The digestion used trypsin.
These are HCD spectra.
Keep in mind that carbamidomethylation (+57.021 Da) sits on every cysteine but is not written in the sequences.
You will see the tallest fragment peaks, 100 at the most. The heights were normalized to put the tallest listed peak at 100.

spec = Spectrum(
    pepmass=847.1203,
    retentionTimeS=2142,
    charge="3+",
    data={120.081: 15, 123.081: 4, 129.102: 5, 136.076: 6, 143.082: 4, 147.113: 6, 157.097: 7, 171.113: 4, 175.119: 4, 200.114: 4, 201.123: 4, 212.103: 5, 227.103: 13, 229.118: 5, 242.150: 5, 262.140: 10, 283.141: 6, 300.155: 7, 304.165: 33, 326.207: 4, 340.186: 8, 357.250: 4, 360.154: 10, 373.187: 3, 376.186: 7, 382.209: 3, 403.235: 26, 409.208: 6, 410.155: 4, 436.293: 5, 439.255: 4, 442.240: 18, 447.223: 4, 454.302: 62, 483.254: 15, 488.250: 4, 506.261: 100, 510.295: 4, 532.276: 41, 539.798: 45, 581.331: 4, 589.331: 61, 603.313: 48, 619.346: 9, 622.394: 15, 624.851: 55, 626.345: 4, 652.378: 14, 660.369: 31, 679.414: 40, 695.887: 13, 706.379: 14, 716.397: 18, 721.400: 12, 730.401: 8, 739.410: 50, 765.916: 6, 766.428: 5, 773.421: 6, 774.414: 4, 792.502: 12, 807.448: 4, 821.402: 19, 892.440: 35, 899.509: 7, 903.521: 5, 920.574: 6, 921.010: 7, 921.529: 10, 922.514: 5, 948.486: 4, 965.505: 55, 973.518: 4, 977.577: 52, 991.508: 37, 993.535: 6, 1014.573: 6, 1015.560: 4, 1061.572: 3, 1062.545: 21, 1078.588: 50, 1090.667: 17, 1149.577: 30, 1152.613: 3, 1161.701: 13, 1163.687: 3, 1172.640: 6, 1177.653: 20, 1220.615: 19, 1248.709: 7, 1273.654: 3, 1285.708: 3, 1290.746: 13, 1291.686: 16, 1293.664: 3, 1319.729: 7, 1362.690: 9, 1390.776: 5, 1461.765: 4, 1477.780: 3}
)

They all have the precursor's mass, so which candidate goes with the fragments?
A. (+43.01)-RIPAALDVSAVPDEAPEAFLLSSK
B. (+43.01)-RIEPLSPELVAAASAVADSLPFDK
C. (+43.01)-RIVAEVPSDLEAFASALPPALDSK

Answer: B

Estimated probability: 0.99
Ion assignments:
Imm-F	120.081
y1-H2O	129.102
int(AA)	143.082
y1	147.113
int(VA)	171.113
b1	200.114
int(LS)	201.123
int(EP)	227.103
int(VAA)	242.150
y2	262.140
int(IEP)	340.186
int(PFD)	360.154
y3	409.208
int(PELV)	439.255
b3	442.240
b8^2	483.254
y4-H2O	488.250
y4	506.261
int(PELVA)	510.295
b9^2	539.798
int(PELVAA)	581.331
b10^2	589.331
y5	619.346
b11^2	624.851
b5	652.378
b12^2	660.369
b13^2	695.887
y6	706.379
b6-H2O	721.400
b14-H2O^2	730.401
b6	739.410
b15-H2O^2	765.916
y7	821.402
y8	892.440
b8-NH3	948.486
b8	965.505
y9	991.508
y10	1062.545
b9	1078.588
y11	1149.577
b10	1177.653
y12	1220.615
b12	1319.729
y14	1362.690
b13	1390.776
y15	1461.765